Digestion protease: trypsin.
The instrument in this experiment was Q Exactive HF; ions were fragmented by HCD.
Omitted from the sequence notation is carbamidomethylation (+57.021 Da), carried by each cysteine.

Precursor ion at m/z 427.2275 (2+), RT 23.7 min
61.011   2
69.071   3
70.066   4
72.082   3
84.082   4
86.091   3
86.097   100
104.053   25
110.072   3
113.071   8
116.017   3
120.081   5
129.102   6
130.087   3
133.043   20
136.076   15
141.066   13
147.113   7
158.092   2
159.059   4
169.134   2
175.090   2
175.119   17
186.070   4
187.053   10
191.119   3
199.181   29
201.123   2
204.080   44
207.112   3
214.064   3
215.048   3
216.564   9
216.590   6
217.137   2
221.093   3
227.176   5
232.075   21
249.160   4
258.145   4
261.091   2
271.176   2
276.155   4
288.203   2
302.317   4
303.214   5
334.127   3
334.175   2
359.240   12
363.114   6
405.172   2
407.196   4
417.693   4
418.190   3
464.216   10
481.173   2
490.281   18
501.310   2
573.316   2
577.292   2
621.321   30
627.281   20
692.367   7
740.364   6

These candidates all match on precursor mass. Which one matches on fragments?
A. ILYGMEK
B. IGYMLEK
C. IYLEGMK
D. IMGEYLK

Choice A (ILYGMEK). The counts of b and y ions that match are 7 for A, 4 for B, 4 for C and 2 for D.

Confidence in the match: 99%
Fragment assignments:
imm(K-NH3) 84.08
imm(L/I) 86.10
imm(M) 104.05
y1-H2O 129.10
y1-NH3 130.09
imm(Y) 136.08
y1 147.11
a2 199.18
int. YG 221.09
b2 227.18
y2-H2O 258.15
int. ME 261.09
y2 276.16
int. LYG 334.18
y3 407.20
y4 464.22
int. YGME 481.17
y5 627.28
y6 740.36
Probably mixed in: CAMMAIR/2 at m/z 426.70, with y1 175.12, b2 232.08, y2 288.20, y3 359.24, b3 363.11, y4 490.28, y5 621.32